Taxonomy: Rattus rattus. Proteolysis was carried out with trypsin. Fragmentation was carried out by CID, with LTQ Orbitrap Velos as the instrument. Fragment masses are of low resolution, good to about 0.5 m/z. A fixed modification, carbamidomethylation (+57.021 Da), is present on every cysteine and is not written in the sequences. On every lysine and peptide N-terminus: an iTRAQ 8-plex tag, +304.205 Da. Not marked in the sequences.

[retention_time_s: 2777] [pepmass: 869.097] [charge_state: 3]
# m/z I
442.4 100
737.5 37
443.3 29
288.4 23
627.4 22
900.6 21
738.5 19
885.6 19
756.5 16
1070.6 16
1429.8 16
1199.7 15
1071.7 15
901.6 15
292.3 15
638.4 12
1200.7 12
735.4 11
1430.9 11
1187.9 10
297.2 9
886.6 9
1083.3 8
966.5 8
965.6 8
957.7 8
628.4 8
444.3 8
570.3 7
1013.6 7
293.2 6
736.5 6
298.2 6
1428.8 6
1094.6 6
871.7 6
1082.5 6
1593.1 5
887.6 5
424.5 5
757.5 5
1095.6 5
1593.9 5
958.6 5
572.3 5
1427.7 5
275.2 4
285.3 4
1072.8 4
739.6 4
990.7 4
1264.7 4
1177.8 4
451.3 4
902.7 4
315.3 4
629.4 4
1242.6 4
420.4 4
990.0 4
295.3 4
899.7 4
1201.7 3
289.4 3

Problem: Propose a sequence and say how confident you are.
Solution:
  DFAVYGLETEYQEEGQPLGR, very strong

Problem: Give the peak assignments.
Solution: 442.4 is y4, 570.3 is y5, 627.4 is y6, 756.5 is y7, 885.6 is y8, 1013.6 is y9, 638.4 is b3, 737.5 is b4, 900.6 is b5, 957.7 is b6, 1070.6 is b7, 1199.7 is b8, 1429.8 is b10, 990.0 is b14++, 1082.5 is b16++, 1187.9 is b18++, 443.3 is y4 13C, 628.4 is y6 13C, 738.5 is b4 13C, 757.5 is y7 13C, 886.6 is y8 13C, 901.6 is b5 13C, 958.6 is b6 13C, 1200.7 is b8 13C, 1430.9 is b10 13C

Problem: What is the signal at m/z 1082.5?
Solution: m/z 1082.5 = b16++; the first 16 residues (DFAVYGLETEYQEEGQ), charge 2+.

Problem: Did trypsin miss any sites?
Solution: Missed sites: 0.

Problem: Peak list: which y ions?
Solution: y4, y5, y6, y7, y8 and y9.